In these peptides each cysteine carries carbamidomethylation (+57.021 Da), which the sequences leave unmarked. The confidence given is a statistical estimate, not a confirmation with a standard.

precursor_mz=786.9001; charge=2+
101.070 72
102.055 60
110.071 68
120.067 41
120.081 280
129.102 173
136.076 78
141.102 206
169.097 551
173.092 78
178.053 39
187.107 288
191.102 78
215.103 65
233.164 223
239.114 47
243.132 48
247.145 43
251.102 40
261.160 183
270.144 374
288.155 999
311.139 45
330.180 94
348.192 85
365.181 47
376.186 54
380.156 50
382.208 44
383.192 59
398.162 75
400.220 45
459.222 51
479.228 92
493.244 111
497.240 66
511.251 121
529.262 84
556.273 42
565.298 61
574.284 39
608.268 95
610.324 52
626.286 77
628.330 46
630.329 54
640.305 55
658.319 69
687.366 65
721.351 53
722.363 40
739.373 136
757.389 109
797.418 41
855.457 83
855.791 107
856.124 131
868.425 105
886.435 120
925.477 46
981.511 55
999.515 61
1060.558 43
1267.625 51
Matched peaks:
ion	m/z
y1 +T	120.07
y2 +A	191.10
y3 +P	288.16
y6 +GTQ	574.28
y7 +L	687.37
b2 +FL	261.16
b3 +S	348.19
b4 +Y	511.25
b5 +F	658.32
b6 +V	757.39
b7 +E	886.44
b8 +L	999.52
y1-H2O	102.06
y2-H2O	173.09
y3-H2O	270.14
y6-H2O	556.27
b3-H2O	330.18
b4-H2O	493.24
b5-H2O	640.31
b6-H2O	739.37
b7-H2O	868.43
b8-H2O	981.51
b11-H2O	1267.63
a2	233.16
a5	630.33
internal PA-CO	141.10
internal PA	169.10
internal EL	243.13
internal FV	247.15
internal SY	251.10
internal YF	311.14
internal FVE	376.19
internal LGTQ	400.22
internal SYFV	497.24
immonium Q	101.07
immonium F	120.08
immonium Y	136.08
ID: FLSYFVELGTQPAT - 0.99
Modifications: none
Molecular formula: C75H109N15O22
Theoretical neutral mass: 1571.7872 Da
Share of listed intensity explained: 71%
Bond coverage: 10 of 13
Protein: Apolipoprotein A-II (APOA2, P02652)
Organism: Homo sapiens
Measured neutral mass: 1571.786 Da

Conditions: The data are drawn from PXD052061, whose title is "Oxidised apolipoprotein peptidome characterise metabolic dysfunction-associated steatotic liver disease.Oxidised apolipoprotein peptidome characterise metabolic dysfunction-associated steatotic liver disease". The origin of the sample is Homo sapiens. Experimental condition: material: serum. Enzyme: none (no digestion step). Acquisition was done on Q Exactive.